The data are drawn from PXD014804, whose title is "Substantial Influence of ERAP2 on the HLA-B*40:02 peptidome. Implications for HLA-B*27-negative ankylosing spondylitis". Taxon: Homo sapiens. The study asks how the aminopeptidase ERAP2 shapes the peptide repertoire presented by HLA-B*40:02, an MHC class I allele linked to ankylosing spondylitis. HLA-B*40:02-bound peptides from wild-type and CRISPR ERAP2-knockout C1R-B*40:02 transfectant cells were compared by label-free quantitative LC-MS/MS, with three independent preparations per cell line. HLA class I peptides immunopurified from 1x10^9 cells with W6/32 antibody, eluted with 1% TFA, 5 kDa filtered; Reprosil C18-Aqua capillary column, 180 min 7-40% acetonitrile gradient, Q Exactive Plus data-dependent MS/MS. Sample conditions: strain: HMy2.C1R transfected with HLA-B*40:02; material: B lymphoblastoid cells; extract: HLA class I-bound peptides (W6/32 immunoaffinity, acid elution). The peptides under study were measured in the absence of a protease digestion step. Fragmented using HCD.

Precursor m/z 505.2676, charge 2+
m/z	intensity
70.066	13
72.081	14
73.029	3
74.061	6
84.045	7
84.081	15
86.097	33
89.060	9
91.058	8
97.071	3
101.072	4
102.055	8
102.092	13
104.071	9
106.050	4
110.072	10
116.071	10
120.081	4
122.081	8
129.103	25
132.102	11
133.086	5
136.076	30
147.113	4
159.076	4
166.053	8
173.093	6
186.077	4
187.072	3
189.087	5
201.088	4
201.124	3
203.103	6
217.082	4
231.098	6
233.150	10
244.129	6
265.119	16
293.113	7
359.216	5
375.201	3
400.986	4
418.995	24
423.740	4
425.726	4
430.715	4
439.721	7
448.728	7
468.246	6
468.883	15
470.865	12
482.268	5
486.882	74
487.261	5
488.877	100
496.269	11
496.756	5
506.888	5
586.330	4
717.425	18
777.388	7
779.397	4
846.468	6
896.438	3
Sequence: YEKRAETL
Estimated confidence: 0.90
Other candidates: none in contention
Mods: none | Intensity explained: 29% | Cleavages seen: 4 of 7 | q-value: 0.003 | Source protein: Intraflagellar transport protein 74 homolog (IFT74, Q96LB3) | Protein positions: 132-139 | Protein's organism: Homo sapiens | Measured neutral mass: 1008.521 Da | Order not fixed by the main ion series: K3-E6
Ion assignments:
y1 +L	132.102
y2 +T	233.150
y6	717.425
y6 2+	359.216
y7 +E	846.468
y7 2+	423.740
b2 +YE	293.113
b6	777.388
b7 2+ +T	439.721
b7-H2O 2+	430.715
a2	265.119
precursor-NH3 2+	496.756
imm. T	74.061
imm. E-H2O	84.045
imm. K-NH3	84.081
imm. L/I	86.097
imm. E	102.055
imm. Y	136.076